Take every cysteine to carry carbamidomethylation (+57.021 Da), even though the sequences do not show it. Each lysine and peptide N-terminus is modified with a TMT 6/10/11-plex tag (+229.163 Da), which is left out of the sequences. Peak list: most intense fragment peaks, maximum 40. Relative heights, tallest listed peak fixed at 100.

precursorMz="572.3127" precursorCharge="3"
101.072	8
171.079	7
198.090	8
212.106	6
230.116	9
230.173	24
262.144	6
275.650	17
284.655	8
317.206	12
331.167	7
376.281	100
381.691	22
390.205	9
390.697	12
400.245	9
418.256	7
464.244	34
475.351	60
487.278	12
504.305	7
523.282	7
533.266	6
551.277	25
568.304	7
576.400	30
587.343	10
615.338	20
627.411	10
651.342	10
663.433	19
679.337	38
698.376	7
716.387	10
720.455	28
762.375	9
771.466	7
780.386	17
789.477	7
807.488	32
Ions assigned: 101.072 (Imm-Q); 212.106 (QT-H2O internal); 230.116 (QT internal); 230.173 (whole tag); 317.206 (b1); 376.281 (y1); 400.245 (b2-CH4SO); 464.244 (b2); 475.351 (y2); 487.278 (b3-CH4SO); 523.282 (a3); 533.266 (b3-H2O); 551.277 (b3); 576.400 (y3); 615.338 (b4-CH4SO); 651.342 (a4); 663.433 (y4); 679.337 (b4); 716.387 (b5-CH4SO); 720.455 (y5); 762.375 (b5-H2O); 780.386 (b5); 789.477 (y6-H2O); 807.488 (y6)
Match: SM[+15.9949]SQTQSGSTVK 99%
PTMs: oxidation on M2; Formula: C64[13C]8H125N17[15N]2O26S; Backbone bonds with an ion: 11 of 11; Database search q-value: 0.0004; Source protein: Protease 1 (P15636); Taxon: Achromobacter lyticus; Observed mass: 1713.916 Da; Cleavage: one end was not made by the enzyme

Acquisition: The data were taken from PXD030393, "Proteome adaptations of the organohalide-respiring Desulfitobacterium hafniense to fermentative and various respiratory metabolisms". Sample from Desulfitobacterium hafniense DCB-2. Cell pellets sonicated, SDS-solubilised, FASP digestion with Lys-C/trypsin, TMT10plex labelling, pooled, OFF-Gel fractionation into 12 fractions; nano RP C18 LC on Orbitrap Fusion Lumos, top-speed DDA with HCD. Conditions of this sample: strain: DCB-2; material: cells; extract: OFF-Gel peptide fraction; fraction: 12. Protein digestion was performed with trypsin. For these measurements the instrument was Orbitrap Fusion Lumos and fragmentation was done by HCD.